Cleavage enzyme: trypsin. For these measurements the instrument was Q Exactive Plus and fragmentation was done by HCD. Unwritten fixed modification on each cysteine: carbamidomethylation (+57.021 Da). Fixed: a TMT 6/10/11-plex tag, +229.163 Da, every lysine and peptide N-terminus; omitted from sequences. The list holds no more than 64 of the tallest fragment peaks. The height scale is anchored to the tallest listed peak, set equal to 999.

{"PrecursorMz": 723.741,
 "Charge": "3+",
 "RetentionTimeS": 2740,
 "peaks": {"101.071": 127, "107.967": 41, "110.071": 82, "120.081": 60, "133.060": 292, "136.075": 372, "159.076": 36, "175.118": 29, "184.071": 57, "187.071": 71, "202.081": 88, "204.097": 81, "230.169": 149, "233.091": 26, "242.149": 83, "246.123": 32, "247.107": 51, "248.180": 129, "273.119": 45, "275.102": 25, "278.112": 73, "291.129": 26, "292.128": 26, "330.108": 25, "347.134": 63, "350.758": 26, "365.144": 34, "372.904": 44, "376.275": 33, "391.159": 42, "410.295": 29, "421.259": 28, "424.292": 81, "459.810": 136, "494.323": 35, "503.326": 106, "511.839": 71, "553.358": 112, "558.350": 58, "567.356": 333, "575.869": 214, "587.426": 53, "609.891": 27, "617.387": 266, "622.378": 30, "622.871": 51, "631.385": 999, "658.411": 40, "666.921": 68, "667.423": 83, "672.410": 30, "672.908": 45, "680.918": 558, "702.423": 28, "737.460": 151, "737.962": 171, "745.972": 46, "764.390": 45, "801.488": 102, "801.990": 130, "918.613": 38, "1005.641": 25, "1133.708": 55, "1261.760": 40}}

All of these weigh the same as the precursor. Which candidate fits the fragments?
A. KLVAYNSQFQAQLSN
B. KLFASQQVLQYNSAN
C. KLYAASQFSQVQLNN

Option B, KLFASQQVLQYNSAN.

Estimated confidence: high, 99%
Peak annotations: b7++ 631.39 | b8++ 680.92 | Imm-Y 136.08 | b6++ 567.36 | y1 133.06 | b9++ iso1 737.96 | b9++ 737.46 | intact tag 230.17 | b4++ 459.81 | b10++ iso1 801.99 | Imm-Q 101.07 | b5++ 503.33 | b10++ 801.49 | int. NS 202.08 | int. LQ 242.15 | y2 204.10 | b3++ 424.29 | int. YN 278.11 | y2-NH3 187.07 | int. YNS-H2O 347.13 | Imm-F 120.08 | b6-H2O++ 558.35 | int. NS-H2O 184.07 | b6 1133.71 | b1 587.43 | b7-NH3++ 622.87 | b8-NH3++ iso1 672.91 | y3-H2O 273.12 | b7 1261.76 | b4 918.61 | int. AS 159.08 | b5-H2O++ 494.32 | int. YNS 365.14 | b7-H2O++ 622.38 | b8-NH3++ 672.41 | b2++ 350.76 | int. QY 292.13 | y3 291.13 | b5 1005.64